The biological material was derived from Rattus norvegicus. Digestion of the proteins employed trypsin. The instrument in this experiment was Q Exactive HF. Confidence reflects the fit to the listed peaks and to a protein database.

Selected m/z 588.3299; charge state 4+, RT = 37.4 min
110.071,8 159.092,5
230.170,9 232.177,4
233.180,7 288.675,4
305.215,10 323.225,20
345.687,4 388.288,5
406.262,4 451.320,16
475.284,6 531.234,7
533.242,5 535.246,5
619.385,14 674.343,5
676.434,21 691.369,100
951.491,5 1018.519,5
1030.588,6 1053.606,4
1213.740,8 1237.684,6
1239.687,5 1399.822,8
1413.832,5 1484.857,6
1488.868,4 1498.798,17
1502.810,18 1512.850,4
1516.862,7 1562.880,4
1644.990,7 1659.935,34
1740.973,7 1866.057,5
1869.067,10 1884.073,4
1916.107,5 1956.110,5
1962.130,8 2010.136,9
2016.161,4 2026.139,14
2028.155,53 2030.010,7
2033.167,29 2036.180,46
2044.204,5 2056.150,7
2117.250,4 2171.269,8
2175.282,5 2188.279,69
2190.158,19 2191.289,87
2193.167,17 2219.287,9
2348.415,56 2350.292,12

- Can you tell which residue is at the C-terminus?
  Lysine (K).

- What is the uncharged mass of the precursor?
  The calculation (m/z − 1.00728) × 4 returns 2349.290 Da.

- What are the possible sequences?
  1. [+304.2071]-RDDPYWSENK[+304.2071]K[+304.2071] 99%

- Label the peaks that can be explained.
  immonium W = 159.092 | b2++ = 288.675 | whole tag = 305.215 | y1 = 451.320 | b3-NH3 = 674.343 | b3 = 691.369 | b5 = 951.491 | y5 = 1213.740 | y6 = 1399.822 | y7 = 1562.880 | y8 = 1659.935 | precursor = 2350.292